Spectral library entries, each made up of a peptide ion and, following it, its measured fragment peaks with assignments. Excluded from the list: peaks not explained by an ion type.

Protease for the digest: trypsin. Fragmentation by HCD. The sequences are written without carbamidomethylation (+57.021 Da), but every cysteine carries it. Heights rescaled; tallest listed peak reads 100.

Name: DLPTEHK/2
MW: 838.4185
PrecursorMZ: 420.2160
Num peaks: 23
147.112 4 y(1)
171.112 4 internal PT-CO
199.107 2 internal PT
201.123 100 a(2)
229.118 7 b(2)
249.097 3 internal EH-H2O
249.124 3 y(4)-NH3(2+)
266.160 9 y(2)-H2O
267.108 6 internal EH
284.171 18 y(2)
297.155 12 y(5)-H2O(2+)
306.160 28 y(5)(2+)
310.140 3 internal PTE-H2O
328.150 3 internal PTE
350.145 1 internal TEH-H2O
368.155 4 internal TEH
395.202 7 y(3)-H2O
413.212 3 y(3)
465.207 9 internal PTEH
496.249 7 y(4)-H2O
514.261 18 y(4)
593.303 9 y(5)-H2O
611.313 59 y(5)
Confidence in the match: 99%

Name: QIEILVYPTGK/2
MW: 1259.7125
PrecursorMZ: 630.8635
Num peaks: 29
147.112 15 y(1)
186.123 12 y(2)-H2O
199.180 55 internal IL-CO
204.134 19 y(2)
214.155 38 a(2)
215.139 10 internal IE-CO
224.139 6 b(2)-H2O
225.123 15 b(2)-NH3
227.175 36 internal IL
242.150 6 b(2)
243.134 11 internal IE
305.182 9 y(3)
353.183 16 b(3)-H2O
354.166 14 b(3)-NH3
371.194 10 b(3)
384.224 17 y(4)-H2O
402.234 100 y(4)
466.268 11 b(4)-H2O
467.251 17 b(4)-NH3
565.296 54 y(5)
579.350 24 b(5)-H2O
621.862 12 prec-H2O(2+)
622.360 17 prec-H2O(2+) iso1
664.370 25 y(6)
678.421 14 b(6)-H2O
777.450 37 y(7)
841.477 5 b(7)-H2O
890.537 10 y(8)
1019.574 16 y(9)
Confidence in the match: 99%